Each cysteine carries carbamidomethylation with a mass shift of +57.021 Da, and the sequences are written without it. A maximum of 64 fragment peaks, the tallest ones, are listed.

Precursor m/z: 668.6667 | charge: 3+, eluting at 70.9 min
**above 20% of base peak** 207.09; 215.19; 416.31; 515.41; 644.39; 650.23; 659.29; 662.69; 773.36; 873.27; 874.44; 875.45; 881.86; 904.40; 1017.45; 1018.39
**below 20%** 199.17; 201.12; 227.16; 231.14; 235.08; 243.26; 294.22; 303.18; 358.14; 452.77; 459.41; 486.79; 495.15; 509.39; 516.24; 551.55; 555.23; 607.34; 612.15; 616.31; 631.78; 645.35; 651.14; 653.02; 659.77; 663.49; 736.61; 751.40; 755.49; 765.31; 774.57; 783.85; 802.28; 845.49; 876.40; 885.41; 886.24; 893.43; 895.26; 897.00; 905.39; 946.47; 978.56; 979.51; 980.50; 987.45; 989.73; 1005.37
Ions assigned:
| m/z | ion |
|---|---|
| 874.44 | y7 |
| 1017.45 | b9 |
| 644.39 | y5 |
| 773.36 | y6 |
| 904.40 | b8 |
| 416.31 | y3 |
| 662.69 | parent-H2O(3+) |
| 1018.39 | b9 M+1 |
| 875.45 | y7 M+1 |
| 515.41 | y4 |
| 207.09 | a2 |
| 303.18 | y2 |
| 616.31 | b11(2+) |
| 452.77 | b8(2+) |
| 509.39 | b9(2+) |
| 885.41 | y15(2+) |
| 645.35 | y5 M+1 |
| 235.08 | b2 |
| 905.39 | b8 M+1 |
| 607.34 | b11-H2O(2+) |
| 516.24 | y4 M+1 |
Candidate peptides:
1. SFISHCGDLLTEEVIQR (0.99)
PTMs: only the fixed ones
Molecular formula: C86H138N24O29S
Monoisotopic mass: 2002.9782 Da
Precursor error: +0.0 ppm
Matched intensity: 50%
Cleavages seen: 9 of 16
Observed mass: 2002.978 Da

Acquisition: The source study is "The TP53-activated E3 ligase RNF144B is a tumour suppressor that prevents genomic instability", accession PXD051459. The sample analysed here came from Mus musculus. Recorded for this sample: material: oncogene-expressing (E1A, HRas G12V) mouse embryonic fibroblasts; genotype: Rnf144b knockdown (shRNA); medium: DMEM with 10% FBS. Digestion protease: trypsin. Which instrument and fragmentation? Orbitrap Eclipse and HCD. Fragment tolerance: 0.5 m/z.